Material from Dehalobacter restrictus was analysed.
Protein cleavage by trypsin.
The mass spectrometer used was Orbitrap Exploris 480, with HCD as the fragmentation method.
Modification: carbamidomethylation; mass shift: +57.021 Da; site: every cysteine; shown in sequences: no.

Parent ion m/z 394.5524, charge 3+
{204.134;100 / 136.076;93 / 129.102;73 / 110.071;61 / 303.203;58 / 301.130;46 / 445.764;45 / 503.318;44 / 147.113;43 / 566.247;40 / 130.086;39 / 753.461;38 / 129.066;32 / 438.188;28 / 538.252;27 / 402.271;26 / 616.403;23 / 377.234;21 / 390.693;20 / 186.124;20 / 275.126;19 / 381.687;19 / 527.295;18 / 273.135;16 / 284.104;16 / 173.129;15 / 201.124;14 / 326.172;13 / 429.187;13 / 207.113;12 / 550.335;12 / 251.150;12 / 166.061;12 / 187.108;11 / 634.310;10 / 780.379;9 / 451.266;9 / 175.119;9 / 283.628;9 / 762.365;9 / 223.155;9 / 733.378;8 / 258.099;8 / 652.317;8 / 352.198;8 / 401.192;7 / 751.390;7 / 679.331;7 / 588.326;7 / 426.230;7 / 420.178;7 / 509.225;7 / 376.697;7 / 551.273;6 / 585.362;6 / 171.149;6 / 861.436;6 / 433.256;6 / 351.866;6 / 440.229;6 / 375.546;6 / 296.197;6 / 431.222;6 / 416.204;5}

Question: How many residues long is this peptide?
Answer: 11 amino acid residues.

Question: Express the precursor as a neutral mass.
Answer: That works out to 1180.635 Da: (m/z − 1.00728) × 3.

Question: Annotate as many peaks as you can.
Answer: y1 +K = 147.113, y2 +G = 204.134, y3 +V = 303.203, y4 +V = 402.271, y5 +T = 503.318, y6 +I = 616.403, y7 +H = 753.461, y7(2+) = 377.234, y8(2+) +H = 445.764, y9(2+) +Y = 527.295, y9(3+) = 351.866, y10(3+) +A = 375.546, b2 +GA = 129.066, b4 +YH = 429.187, b5 +H = 566.247, b5(2+) = 283.628, b6 +I = 679.331, b7 +T = 780.379, b7(2+) = 390.693, b8(2+) +V = 440.229, y1-18 = 129.102, y1-17 = 130.086, y2-18 = 186.124, y2-17 = 187.108, b7-18 = 762.365, b7-18(2+) = 381.687, b8-18 = 861.436, b8-18(2+) = 431.222, a4 = 401.192, a5 = 538.252, internal TV-28 = 173.129, internal TV = 201.124, internal HI-28 = 223.155, internal HI = 251.150, internal YH-28 = 273.135, internal HH = 275.126, internal YH = 301.130, internal HIT = 352.198, internal YHH = 438.188, internal HITV = 451.266, internal AYHH = 509.225, internal YHHI = 551.273, imm H = 110.071, imm Y = 136.076

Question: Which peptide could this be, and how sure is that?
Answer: GAYHHITVVGK, probability 99%